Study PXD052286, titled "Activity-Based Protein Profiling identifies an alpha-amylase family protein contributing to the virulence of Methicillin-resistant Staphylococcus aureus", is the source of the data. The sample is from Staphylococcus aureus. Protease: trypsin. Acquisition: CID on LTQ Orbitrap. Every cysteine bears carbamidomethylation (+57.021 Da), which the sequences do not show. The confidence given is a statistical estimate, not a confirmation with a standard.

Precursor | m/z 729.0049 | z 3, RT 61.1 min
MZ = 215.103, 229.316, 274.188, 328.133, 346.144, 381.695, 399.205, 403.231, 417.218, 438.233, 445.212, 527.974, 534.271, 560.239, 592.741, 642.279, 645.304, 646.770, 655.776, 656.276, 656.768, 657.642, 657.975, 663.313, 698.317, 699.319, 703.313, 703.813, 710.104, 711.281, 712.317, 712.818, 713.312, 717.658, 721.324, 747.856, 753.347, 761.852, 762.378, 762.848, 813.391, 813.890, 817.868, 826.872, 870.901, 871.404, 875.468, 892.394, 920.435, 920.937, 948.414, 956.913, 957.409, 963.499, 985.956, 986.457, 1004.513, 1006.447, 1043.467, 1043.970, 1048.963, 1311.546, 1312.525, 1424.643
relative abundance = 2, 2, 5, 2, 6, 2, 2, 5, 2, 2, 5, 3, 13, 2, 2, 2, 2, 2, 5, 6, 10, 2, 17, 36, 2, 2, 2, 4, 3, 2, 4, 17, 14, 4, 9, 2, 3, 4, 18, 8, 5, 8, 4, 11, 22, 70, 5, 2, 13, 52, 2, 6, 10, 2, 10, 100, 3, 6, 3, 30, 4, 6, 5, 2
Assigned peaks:
ion	m/z
y5	663.313
y14²⁺	870.901
y6	762.378
y4	534.271
y15²⁺	920.435
y16²⁺	985.956
y13²⁺ 13C	813.890
b3	346.144
y3	403.231
y13²⁺	813.391
y7	875.468
b4	445.212
y2	274.188
y8	1004.513
y17²⁺	1043.467
b2	215.103
y16³⁺	657.642
b3-H2O	328.133
b5	560.239
a4	417.218
y6²⁺	381.695
y5-H2O	645.304
y7²⁺	438.233
Top candidate: VDMVDDEELLELVEMEVR plus a sodium ion in place of a proton (+21.982 Da), site not determined, 90%
Protein match: Elongation factor Tu (tuf, P64028) | Location: 138-155 | Observed mass: 2183.993 Da